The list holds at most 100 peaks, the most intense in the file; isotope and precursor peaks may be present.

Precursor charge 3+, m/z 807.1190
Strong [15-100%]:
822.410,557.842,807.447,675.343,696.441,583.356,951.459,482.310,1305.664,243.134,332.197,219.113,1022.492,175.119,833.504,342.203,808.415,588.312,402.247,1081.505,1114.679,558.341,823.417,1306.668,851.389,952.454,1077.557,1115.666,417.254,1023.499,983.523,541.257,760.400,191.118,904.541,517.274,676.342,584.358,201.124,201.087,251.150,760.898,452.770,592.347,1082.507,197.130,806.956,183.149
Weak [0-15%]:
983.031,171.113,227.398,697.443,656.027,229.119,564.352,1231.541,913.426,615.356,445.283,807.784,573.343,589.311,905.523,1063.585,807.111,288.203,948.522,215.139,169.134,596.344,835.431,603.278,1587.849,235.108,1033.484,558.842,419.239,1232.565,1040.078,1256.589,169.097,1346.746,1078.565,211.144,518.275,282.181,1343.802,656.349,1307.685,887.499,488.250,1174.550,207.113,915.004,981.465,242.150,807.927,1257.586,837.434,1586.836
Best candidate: LEVIHGDALEIDPLAHLTPPIR [0.99]
Formula: C110H179N29O32
Monoisotopic mass: 2418.3271 Da
Mass error: +3.3 ppm
Explained intensity: 39%
Cleavages seen: 16 of 21
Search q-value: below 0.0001
Source protein: Ribosomal RNA small subunit methyltransferase A (rsmA, A1B0G4)
Species: Paracoccus denitrificans
Stretches of unproven order: L1-E2, G6-A8, P13-L14
Fragment ions: 175.119 (y1), 215.139 (a2), 243.134 (b2), 282.181 (internal PLA), 288.203 (y2), 342.203 (b3), 417.254 (y7²⁺), 419.239 (internal PLAH), 452.770 (y8²⁺), 482.310 (y4), 557.842 (y10²⁺), 558.341 (y10²⁺ 13C), 558.842 (y10²⁺ 13C2), 564.352 (a5), 583.356 (y5), 584.358 (y5 13C), 592.347 (b5), 615.356 (y11²⁺), 696.441 (y6), 697.443 (y6 13C), 833.504 (y7), 835.431 (b8), 904.541 (y8), 948.522 (b9), 983.031 (y18²⁺), 1077.557 (b10), 1078.565 (b10 13C), 1114.679 (y10), 1305.664 (b12), 1306.668 (b12 13C), 1586.836 (b15), 1587.849 (b15 13C)
Looks chimeric with: AFLLQGGDC(+57.02)AESFAEFSADNIR, 3+, precursor 806.71. Ions: 219.113 (b2), 332.197 (b3), 402.247 (y3), 445.283 (b4), 517.274 (y4), 573.343 (b5), 588.312 (y5), 675.343 (y6), 822.410 (y7), 951.459 (y8), 1022.492 (y9), 1033.484 (b10), 1256.589 (y11)

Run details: The sample originates from Paracoccus denitrificans PD1222. Experimental condition: strain: PD1222; material: cells; time: mid-exponential phase; extract: SDS lysate, tryptic peptides (SP3). The digesting enzyme was trypsin. Instrument | Q Exactive.